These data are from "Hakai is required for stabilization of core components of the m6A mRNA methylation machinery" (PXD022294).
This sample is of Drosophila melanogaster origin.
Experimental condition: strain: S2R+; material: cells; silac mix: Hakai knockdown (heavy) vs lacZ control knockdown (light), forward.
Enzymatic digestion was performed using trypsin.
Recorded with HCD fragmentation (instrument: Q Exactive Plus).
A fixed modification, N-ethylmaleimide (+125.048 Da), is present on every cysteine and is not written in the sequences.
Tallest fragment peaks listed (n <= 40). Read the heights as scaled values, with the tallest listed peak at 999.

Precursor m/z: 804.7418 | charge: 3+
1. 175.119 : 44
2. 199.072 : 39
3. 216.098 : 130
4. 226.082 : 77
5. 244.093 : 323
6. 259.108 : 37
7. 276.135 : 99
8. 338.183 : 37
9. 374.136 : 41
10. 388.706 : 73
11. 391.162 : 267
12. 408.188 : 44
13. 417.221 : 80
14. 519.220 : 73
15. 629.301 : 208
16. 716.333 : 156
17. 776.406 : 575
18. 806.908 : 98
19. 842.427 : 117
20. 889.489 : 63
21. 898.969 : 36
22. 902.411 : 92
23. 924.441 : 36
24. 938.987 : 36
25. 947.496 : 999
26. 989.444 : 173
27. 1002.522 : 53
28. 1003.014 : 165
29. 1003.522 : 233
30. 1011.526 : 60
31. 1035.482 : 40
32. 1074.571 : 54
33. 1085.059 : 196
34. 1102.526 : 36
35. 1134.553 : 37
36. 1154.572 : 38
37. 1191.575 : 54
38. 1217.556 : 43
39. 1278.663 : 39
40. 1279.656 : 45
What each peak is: 175.119 [y1 +R], 417.221 [y3 +NQ], 629.301 [y5 +PD], 716.333 [y6 +S], 902.411 [y7 +W], 989.444 [y8 +S], 1102.526 [y9 +I], 1217.556 [y10 +D], 806.908 [y14 2+], 842.427 [y15 2+ +A], 898.969 [y16 2+ +I], 947.496 [y17 2+ +P], 1011.526 [y18 2+ +Q], 1085.059 [y19 2+ +F], 244.093 [b2 +NE], 391.162 [b3 +F], 519.220 [b4 +Q], 938.987 [y17-NH3 2+], 1002.522 [y18-H2O 2+], 1003.014 [y18-NH3 2+], 226.082 [b2-H2O], 374.136 [b3-NH3], 216.098 [a2], 276.135 [internal FQ], 1003.522 [y18-NH3 2+ 13C]
Potential peptides:
  NEFQPIAGPIKDISWSPDNQR (0.99)
Mods: none; Elemental formula: C107H162N30O34; Bonds covered: 14 of 20